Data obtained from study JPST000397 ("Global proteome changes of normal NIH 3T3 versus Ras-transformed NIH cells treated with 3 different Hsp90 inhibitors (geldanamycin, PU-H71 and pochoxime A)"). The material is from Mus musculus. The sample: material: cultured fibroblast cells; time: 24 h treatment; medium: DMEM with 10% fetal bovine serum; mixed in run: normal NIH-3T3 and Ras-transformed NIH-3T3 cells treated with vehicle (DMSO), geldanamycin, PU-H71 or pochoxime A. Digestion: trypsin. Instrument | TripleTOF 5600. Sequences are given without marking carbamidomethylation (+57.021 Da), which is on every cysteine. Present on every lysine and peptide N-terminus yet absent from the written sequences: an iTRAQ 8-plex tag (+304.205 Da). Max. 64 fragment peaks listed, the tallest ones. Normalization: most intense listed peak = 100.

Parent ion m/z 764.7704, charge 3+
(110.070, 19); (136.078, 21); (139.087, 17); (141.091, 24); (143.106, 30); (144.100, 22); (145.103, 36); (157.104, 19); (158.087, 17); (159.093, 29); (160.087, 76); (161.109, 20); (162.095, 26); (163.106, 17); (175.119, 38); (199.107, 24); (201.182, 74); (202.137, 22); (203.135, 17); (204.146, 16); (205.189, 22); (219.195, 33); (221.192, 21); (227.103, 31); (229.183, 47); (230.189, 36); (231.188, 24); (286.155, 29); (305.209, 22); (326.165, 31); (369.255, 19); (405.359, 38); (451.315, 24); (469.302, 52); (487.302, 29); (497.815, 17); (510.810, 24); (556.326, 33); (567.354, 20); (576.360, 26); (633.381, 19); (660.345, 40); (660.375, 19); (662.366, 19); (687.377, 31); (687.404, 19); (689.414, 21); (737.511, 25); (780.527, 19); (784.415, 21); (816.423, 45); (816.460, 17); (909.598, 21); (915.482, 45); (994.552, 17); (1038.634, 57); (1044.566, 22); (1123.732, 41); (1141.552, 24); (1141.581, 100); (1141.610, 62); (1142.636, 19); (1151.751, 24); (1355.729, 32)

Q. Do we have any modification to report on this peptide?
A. No modifications to list.

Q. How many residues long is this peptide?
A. It contains 15 residues.

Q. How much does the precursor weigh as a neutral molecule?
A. Take the m/z, subtract 1.00728, multiply what remains by 3, and you get 2291.289 Da.

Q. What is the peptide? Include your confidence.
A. KAETLPEVEAELAQR
Conf.: 0.99

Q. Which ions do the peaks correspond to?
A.
- y10, 1141.581
- b4, 1038.634
- b3++, 469.302
- y7, 816.423
- y8, 915.482
- y1, 175.119
- y12, 1355.729
- y6, 687.377
- y4, 487.302
- y2-NH3, 286.155
- b5++, 576.360
- b1, 737.511
- b4-H2O++, 510.810
- b7++, 689.414
- a3, 909.598
- b5-H2O++, 567.354
- b1++, 369.255